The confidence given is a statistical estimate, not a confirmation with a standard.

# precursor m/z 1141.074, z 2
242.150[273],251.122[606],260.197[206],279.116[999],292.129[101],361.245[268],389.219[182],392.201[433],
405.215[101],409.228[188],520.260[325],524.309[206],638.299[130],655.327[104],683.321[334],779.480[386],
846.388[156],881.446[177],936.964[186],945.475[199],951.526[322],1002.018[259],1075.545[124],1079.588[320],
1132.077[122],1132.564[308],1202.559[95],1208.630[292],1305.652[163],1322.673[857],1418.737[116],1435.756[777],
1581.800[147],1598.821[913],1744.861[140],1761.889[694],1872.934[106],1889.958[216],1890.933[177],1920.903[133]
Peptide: MFLQYYLNEQGDRVYTLK
Est. probability: 0.99
Other candidates: none
PTMs: none | Share of listed intensity explained: 95% | Species: Homo sapiens
Peak identities:
242.150[273] "int(LQ)",251.122[606] "a2",260.197[206] "y2",279.116[999] "b2",292.129[101] "int(QY)",361.245[268] "y3",389.219[182] "int(FLQ)",392.201[433] "b3",
405.215[101] "int(LQY)",409.228[188] "n/a",520.260[325] "b4",524.309[206] "y4",638.299[130] "n/a",655.327[104] "a5",683.321[334] "b5",779.480[386] "y6",
846.388[156] "b6",881.446[177] "y14^2",936.964[186] "y15-NH3^2",945.475[199] "y15^2",951.526[322] "y8",1002.018[259] "y16^2",1075.545[124] "y17^2",1079.588[320] "y9",
1132.077[122] "precursor-H2O^2",1132.564[308] "precursor-NH3^2",1202.559[95] "b9",1208.630[292] "y10",1305.652[163] "y11-NH3",1322.673[857] "y11",1418.737[116] "y12-NH3",1435.756[777] "y12",
1581.800[147] "y13-NH3",1598.821[913] "y13",1744.861[140] "y14-NH3",1761.889[694] "y14",1872.934[106] "n/a",1889.958[216] "y15",1890.933[177] "n/a",1920.903[133] "b15"

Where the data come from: Species: Homo sapiens. Conditions of this sample: material: high-grade serous ovarian tumour tissue; clinical group: high-grade serous ovarian cancer. Digestion: trypsin. The peptide ions were fragmented by HCD.